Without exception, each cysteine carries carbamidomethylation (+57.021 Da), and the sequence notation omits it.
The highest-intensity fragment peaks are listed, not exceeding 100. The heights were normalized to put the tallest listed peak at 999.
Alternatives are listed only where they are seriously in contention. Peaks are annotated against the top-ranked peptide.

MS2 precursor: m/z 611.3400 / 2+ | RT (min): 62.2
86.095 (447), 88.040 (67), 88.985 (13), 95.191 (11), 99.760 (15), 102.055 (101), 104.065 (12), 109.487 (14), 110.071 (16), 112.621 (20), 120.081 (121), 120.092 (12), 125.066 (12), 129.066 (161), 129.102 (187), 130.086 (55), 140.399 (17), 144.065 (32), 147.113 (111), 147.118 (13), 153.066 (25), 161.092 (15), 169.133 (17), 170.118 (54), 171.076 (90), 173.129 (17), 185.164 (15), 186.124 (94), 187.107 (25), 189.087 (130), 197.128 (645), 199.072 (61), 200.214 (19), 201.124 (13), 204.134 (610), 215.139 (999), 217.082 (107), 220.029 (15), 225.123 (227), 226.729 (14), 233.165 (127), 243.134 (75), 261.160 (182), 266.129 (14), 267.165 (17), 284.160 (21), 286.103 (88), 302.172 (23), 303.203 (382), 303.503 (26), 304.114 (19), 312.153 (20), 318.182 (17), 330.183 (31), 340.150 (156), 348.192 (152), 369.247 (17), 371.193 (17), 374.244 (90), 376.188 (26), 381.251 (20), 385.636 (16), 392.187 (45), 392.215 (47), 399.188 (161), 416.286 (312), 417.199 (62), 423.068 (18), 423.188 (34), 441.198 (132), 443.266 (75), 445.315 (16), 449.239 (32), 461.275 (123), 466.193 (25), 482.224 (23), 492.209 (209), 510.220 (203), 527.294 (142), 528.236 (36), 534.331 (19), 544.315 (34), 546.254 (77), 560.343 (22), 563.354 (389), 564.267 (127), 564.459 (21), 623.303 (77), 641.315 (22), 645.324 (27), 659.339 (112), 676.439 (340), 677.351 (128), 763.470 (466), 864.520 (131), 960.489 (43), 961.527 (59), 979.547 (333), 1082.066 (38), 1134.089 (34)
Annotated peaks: 147.113 (y1); 204.134 (y2); 303.203 (y3); 416.286 (y4); 563.354 (y5); 676.439 (y6); 763.470 (y7); 864.520 (y8); 979.547 (y9); 243.134 (b2); 129.102 (y1-H2O); 130.086 (y1-NH3); 186.124 (y2-H2O); 187.107 (y2-NH3); 961.527 (y9-H2O); 225.123 (b2-H2O); 340.150 (b3-H2O); 441.198 (b4-H2O); 528.236 (b5-H2O); 641.315 (b6-H2O); 102.055 (a1); 215.139 (a2); 161.092 (TS-CO internal); 171.076 (TS-H2O internal); 173.129 (SL-CO internal); 189.087 (TS internal); 199.072 (DT-H2O internal); 201.124 (SL internal); 217.082 (DT internal); 233.165 (LF-CO internal); 261.160 (LF internal); 284.160 (TSL-H2O internal); 286.103 (DTS-H2O internal); 302.172 (TSL internal); 304.114 (DTS internal); 330.183 (SLF-H2O internal); 348.192 (SLF internal); 374.244 (LFL internal); 417.199 (IDTS internal); 449.239 (TSLF internal); 461.275 (SLFL internal); 86.095 (imm. L/I); 88.040 (imm. D); 120.081 (imm. F)
Ranked matches:
1. EIDTSLFLVGK [0.99]
Modifications: none; Formula: C56H92N12O18; Theoretical neutral mass: 1220.6653 Da; Precursor error: +0.2 ppm; Backbone bonds with an ion: 9 of 10; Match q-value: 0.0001; Precursor neutral mass: 1220.665 Da

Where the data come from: Material from Schistosoma mansoni was analysed. Experimental condition: material: esophageal fragment; time: adult, 45 days after mouse infection. For digestion, trypsin was used.